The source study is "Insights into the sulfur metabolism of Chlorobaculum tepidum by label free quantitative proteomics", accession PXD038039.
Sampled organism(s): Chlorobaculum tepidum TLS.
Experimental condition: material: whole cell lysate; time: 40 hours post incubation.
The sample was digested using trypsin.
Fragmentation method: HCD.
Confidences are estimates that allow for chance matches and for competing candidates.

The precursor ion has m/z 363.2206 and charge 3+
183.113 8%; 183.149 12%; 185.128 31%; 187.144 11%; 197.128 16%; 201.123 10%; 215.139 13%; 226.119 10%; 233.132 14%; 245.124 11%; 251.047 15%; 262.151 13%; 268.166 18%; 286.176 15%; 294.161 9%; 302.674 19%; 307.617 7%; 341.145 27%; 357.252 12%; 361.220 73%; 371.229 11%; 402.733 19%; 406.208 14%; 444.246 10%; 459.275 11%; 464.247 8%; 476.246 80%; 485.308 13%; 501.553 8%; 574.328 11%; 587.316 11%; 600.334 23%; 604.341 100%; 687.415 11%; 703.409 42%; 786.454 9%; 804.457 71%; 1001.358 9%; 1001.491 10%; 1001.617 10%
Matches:
1) VAITVKDVSR [99%]
Formula: C47H86N14O15
Calculated mass: 1086.6397 Da
Explained intensity: 73%
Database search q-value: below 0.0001
Source protein: Chlorosome protein C (csmC, Q46367)
Residues: 81-90
Protein's organism: Chlorobaculum tepidum
Ions assigned:
183.113: int TV-H2O
185.128: int AI
187.144: int IT-CO
197.128: int IT-H2O
201.123: int TV
215.139: int IT
245.124: y(2)-NH3
262.151: y(2)
268.166: int AIT-H2O
286.176: int AIT
294.161: y(5)-NH3 2+
302.674: y(5) 2+
361.220: y(3)
402.733: y(7) 2+
444.246: int TVKD
459.275: y(8) 2+
476.246: y(4)
587.316: y(5)-NH3
604.341: y(5)
703.409: y(6)
786.454: y(7)-H2O
804.457: y(7)